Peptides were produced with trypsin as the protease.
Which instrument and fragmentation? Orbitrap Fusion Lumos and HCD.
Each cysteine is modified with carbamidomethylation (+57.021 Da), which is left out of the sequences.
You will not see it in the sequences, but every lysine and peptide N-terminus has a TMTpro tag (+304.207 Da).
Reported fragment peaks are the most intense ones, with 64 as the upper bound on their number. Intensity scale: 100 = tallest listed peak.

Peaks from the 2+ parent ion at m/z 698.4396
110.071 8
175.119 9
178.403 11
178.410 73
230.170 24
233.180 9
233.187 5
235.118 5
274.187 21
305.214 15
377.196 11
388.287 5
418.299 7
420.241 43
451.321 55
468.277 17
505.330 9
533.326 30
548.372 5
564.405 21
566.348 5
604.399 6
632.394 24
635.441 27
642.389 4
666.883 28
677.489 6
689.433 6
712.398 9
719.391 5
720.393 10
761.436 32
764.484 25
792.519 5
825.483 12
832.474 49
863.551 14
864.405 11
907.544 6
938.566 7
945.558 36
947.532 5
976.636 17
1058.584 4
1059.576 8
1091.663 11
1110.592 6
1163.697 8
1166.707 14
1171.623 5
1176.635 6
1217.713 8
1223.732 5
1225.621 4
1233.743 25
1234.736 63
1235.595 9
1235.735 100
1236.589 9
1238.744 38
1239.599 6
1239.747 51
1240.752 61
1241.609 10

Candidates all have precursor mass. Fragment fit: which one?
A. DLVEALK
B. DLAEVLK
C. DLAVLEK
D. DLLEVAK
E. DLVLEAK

A fits best. Ion matches (b and y): 12 for A, 9 for B, 7 for C, 6 for D and 8 for E.

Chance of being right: 99%
Fragment annotation: cleaved tag (305.214) | b1 (420.241) | y1 (451.321) | a2 (505.330) | b2 (533.326) | y2 (564.405) | a3 (604.399) | b3 (632.394) | y3 (635.441) | p-H2O^2 (689.433) | b4 (761.436) | y4 (764.484) | b5 (832.474) | y5 (863.551) | b6 (945.558) | y6 (976.636)